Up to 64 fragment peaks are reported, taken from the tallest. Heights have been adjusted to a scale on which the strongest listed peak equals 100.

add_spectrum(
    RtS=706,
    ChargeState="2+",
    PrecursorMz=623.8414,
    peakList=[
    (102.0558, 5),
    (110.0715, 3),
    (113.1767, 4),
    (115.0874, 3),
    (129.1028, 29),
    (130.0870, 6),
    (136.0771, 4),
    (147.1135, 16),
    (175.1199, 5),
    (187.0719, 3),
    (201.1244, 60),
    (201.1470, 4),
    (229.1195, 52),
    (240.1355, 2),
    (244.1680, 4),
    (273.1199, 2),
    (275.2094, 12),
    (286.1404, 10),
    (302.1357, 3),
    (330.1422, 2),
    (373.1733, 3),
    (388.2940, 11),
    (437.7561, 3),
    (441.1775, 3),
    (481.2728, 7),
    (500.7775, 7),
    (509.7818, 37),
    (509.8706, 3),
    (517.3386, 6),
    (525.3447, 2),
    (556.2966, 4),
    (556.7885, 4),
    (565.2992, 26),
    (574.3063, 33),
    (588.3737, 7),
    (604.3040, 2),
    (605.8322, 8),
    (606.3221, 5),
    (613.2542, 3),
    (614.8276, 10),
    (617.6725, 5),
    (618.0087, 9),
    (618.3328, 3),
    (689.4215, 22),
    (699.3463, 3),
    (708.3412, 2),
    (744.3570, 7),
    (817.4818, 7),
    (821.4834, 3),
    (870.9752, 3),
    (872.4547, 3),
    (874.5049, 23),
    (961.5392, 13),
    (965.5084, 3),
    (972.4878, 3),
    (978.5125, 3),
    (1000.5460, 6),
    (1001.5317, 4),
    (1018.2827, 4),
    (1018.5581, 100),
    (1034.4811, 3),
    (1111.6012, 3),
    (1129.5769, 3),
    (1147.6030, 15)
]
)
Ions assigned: 102.0558 -> imm. E, 129.1028 -> y1-H2O, 130.0870 -> y1-NH3, 147.1135 -> y1, 187.0719 -> int(EG), 201.1244 -> a2, 229.1195 -> b2, 273.1199 -> int(SGQ), 275.2094 -> y2, 286.1404 -> b3, 302.1357 -> int(TAE), 330.1422 -> int(GSGQ), 373.1733 -> b4, 388.2940 -> y3, 437.7561 -> y8++, 481.2728 -> y9++, 500.7775 -> y10-H2O++, 509.7818 -> y10++, 517.3386 -> y4, 565.2992 -> y11-H2O++, 574.3063 -> y11++, 588.3737 -> y5, 614.8276 -> p-H2O++, 689.4215 -> y6, 817.4818 -> y7, 874.5049 -> y8, 961.5392 -> y9, 1000.5460 -> y10-H2O, 1001.5317 -> y10-NH3, 1018.5581 -> y10, 1147.6030 -> y11
Peptide call: VEGSGQTAEIKK, probability 99%
Modifications: none
Precursor mass error: +9.4 ppm
Intensity explained: 81%
Backbone bonds with an ion: 11 of 11
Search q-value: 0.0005
Protein match: Chaperonin GroEL (groEL, A0A8S0XW11)
Species: Acididesulfobacillus acetoxydans
Measured neutral mass: 1245.668 Da
Cleavage: one end was not made by the enzyme
Residues the ladder does not order: none

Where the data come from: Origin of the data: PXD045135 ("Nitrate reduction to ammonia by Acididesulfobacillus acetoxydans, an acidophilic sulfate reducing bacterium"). The sample was obtained from Acididesulfobacillus acetoxydans. Sample conditions: strain: DSM 29876; material: cells; medium: anoxic basal medium with glycerol and yeast extract; time: mid-exponential phase; treatment: sulfate as electron acceptor (20 mM sulfate). The protein sample was treated with trypsin for digestion. Which instrument and fragmentation? Orbitrap Exploris 480 and HCD.